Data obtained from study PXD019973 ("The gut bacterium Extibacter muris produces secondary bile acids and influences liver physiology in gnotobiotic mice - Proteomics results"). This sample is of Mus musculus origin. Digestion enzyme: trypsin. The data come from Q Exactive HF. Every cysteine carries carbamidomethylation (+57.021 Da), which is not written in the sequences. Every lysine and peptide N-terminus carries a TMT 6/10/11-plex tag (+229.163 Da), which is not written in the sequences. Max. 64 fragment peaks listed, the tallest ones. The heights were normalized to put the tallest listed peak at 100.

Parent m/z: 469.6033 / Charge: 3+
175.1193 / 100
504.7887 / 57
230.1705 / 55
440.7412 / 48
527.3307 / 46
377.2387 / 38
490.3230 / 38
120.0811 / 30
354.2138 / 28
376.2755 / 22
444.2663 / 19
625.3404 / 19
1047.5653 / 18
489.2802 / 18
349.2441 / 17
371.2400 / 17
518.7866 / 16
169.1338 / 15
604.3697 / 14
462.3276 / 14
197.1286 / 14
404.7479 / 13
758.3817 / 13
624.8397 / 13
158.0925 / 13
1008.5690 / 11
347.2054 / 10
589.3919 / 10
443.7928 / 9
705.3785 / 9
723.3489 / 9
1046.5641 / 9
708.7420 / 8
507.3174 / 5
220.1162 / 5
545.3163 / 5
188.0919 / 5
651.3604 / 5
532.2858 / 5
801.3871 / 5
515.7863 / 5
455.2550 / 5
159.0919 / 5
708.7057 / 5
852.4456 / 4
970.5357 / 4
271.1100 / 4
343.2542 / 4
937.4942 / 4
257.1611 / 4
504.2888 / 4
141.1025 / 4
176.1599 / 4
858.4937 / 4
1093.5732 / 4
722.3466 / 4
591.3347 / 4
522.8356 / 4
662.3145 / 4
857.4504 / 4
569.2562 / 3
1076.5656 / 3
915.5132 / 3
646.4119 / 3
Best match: FLVGPDGVPVR with a sodium ion in place of a proton (+21.982 Da); the site is not settled (confidence 90%)
Protein: Glutathione peroxidase 1 (Gpx1, P11352) | Precursor neutral mass: 1405.788 Da
Peak annotations:
175.1193 / 100 (y1)
504.7887 / 57 (?)
230.1705 / 55 (tag ion)
440.7412 / 48 (?)
527.3307 / 46 (y5)
377.2387 / 38 (b1)
490.3230 / 38 (b2)
120.0811 / 30 (Imm-F)
354.2138 / 28 (y3-17)
376.2755 / 22 (?)
444.2663 / 19 (?)
625.3404 / 19 (?)
1047.5653 / 18 (?)
489.2802 / 18 (?)
349.2441 / 17 (a1)
371.2400 / 17 (y3)
518.7866 / 16 (?)
169.1338 / 15 (int. VP-28)
604.3697 / 14 (?)
462.3276 / 14 (a2)
197.1286 / 14 (int. VP)
404.7479 / 13 (?)
758.3817 / 13 (?)
624.8397 / 13 (?)
158.0925 / 13 (y1-17)
1008.5690 / 11 (?)
347.2054 / 10 (?)
589.3919 / 10 (b3)
443.7928 / 9 (?)
705.3785 / 9 (?)
723.3489 / 9 (?)
1046.5641 / 9 (?)
708.7420 / 8 (?)
507.3174 / 5 (?)
220.1162 / 5 (?)
545.3163 / 5 (?)
188.0919 / 5 (?)
651.3604 / 5 (?)
532.2858 / 5 (?)
801.3871 / 5 (y8-17)
515.7863 / 5 (y10^2)
455.2550 / 5 (?)
159.0919 / 5 (?)
708.7057 / 5 (?)
852.4456 / 4 (?)
970.5357 / 4 (?)
271.1100 / 4 (?)
343.2542 / 4 (?)
937.4942 / 4 (b7)
257.1611 / 4 (y2-17)
504.2888 / 4 (?)
141.1025 / 4 (?)
176.1599 / 4 (?)
858.4937 / 4 (?)
1093.5732 / 4 (?)
722.3466 / 4 (?)
591.3347 / 4 (?)
522.8356 / 4 (?)
662.3145 / 4 (?)
857.4504 / 4 (?)
569.2562 / 3 (?)
1076.5656 / 3 (?)
915.5132 / 3 (?)
646.4119 / 3 (b4)